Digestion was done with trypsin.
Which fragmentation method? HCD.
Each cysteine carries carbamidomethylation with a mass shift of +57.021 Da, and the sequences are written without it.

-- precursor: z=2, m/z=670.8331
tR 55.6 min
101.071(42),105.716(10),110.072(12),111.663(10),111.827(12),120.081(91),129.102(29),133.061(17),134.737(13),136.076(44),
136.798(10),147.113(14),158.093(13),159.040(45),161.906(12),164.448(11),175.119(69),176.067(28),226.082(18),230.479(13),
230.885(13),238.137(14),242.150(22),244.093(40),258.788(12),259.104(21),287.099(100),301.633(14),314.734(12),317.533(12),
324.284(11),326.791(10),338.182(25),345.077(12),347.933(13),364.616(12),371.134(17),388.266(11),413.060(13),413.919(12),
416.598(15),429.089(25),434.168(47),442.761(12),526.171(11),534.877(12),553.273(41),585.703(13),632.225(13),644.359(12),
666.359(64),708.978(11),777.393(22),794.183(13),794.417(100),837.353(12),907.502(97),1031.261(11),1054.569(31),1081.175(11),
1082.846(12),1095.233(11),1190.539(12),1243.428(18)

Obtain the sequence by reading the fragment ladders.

Precursor record: m/z 670.8331 | charge 2+ | neutral mass 1339.652 Da.

y series | from C-terminus | start H2O + H+ (19.018):
y1 175.119: +156.101 = R
y2 338.182: +163.063 = Y
y4 553.273: +215.091 = possibly N + T, or Q + S (order not shown)
y5 666.359: +113.086 = L/I
y6 794.417: +128.058 = Q
y7 907.502: +113.085 = L/I
y8 1054.569: +147.067 = F
Delta mass, final y ion to intact peptide (MH+): 286.09 = unidentified residues

Beginning at a proton (1.007), read the b ions from the N-terminus:
b1 159.040: +158.033 = D with the terminal +43.01
b2 287.099: +128.059 = Q
b3 434.168: +147.069 = F

Combined: [+43.0058]-DQFLQL(215.091 Da)YR. These steps give only the mass of each gap. Any L could be I.

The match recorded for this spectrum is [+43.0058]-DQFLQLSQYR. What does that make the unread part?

SQ weighs 215.091, for the gap of 215.091.
Total: 1339.652 Da calculated, 1339.652 Da from the precursor.

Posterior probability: 0.99
Labelled peaks: imm. Q (101.071), imm. F (120.081), imm. Y (136.076), y1-NH3 (158.093), b1 (159.040), y1 (175.119), int. LQ (242.150), a2 (259.104), b2 (287.099), y2 (338.182), b3 (434.168), y4 (553.273), y5 (666.359), y6-NH3 (777.393), y6 (794.417), y7 (907.502), y8 (1054.569)